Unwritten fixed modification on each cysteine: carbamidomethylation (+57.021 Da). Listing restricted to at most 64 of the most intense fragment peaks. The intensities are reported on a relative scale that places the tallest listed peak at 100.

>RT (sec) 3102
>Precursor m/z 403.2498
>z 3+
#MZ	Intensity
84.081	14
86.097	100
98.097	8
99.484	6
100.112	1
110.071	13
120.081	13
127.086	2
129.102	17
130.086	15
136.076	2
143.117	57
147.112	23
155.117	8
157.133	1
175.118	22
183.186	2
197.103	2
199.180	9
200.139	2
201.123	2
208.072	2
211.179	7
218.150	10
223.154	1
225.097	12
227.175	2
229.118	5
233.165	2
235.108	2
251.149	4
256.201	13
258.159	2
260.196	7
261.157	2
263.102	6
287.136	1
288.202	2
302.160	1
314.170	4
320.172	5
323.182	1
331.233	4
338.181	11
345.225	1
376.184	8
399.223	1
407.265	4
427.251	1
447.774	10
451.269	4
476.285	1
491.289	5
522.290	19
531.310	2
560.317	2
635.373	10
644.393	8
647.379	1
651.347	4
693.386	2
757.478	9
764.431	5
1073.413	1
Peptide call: ILSHLLEALAK 90%
Modified residues: none | Explained intensity: 55% | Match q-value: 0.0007 | Source protein: Protein kinase domain-containing protein (PTTT1_LOCUS14766, A0A8J9S3K9) | Protein positions: 313-323 | Species: Phaeodactylum tricornutum | Precursor neutral mass: 1206.728 Da
Interpreted peaks:
86.097	immonium L/I
147.112	y1
129.102	y1-18
130.086	y1-17
84.081	immonium K-17
110.071	immonium H
225.097	int. SH
338.181	int. LSH
447.774	y8^2+
218.150	y2
757.478	y7
199.180	a2
644.393	y6
320.172	int. LSH-18
491.289	y9^2+
314.170	int. LEA
251.149	int. HL
451.269	b4
331.233	y3
201.123	y2-17
200.139	y2-18
197.103	int. SH-28
227.175	b2
531.310	y5
223.154	int. HL-28
427.251	int. LLEA

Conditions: The specimen is from Phaeodactylum tricornutum. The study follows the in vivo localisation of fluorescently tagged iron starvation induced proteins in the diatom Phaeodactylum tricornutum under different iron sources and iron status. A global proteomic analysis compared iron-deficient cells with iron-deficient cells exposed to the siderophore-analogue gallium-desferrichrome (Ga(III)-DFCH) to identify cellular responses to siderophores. Recorded for this sample: material: cells. The protein sample was treated with trypsin for digestion. These spectra were measured on Q Exactive Plus.